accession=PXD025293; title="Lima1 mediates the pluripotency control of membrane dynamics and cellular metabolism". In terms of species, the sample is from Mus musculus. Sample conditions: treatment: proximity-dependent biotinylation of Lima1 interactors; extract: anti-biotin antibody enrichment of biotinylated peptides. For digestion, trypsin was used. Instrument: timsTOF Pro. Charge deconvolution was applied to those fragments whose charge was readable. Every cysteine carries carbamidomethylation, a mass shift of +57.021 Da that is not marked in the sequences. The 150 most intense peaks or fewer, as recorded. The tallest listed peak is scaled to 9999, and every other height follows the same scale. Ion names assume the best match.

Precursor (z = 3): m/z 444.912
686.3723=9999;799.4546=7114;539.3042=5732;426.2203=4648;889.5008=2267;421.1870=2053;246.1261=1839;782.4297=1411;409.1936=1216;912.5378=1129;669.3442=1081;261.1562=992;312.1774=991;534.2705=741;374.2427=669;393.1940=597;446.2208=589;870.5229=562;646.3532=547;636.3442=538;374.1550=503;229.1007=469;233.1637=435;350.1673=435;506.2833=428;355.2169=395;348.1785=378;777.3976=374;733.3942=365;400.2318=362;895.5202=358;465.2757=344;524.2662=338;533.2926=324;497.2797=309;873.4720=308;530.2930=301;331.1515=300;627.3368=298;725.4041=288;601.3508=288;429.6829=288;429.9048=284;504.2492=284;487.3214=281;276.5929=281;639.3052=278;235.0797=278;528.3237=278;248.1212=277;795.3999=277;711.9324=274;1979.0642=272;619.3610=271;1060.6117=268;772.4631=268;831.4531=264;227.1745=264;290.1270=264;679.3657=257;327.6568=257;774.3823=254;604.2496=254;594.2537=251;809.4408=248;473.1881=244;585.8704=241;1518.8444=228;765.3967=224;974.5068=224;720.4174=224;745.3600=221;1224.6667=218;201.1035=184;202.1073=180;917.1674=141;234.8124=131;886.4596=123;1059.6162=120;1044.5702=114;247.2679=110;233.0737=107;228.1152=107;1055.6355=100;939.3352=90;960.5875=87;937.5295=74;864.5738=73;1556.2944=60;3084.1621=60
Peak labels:
312.1774,y2 +HR
426.2203,y3 +N
539.3042,y4 +I
686.3723,y5 +F
799.4546,y6 +L
400.2318,y6 2+
912.5378,y7 +L
1059.6162,y8 +F
421.1870,b3 +CIF
534.2705,b4 +L
409.1936,y3-NH3
669.3442,y5-NH3
782.4297,y6-NH3
895.5202,y7-NH3
889.5008,b7-H2O
246.1261,a2
393.1940,a3
227.1745,LL internal
374.2427,IFL internal
Likeliest peptide: CIFLLFINHR (0.99)
Molecular formula: C63H97N17O13S
Calculated monoisotopic mass: 1331.7172 Da
Matched intensity: 68%
From protein: DNA mismatch repair protein Mlh1 (Mlh1, Q9JK91)
Location: 256-265
Taxon: Mus musculus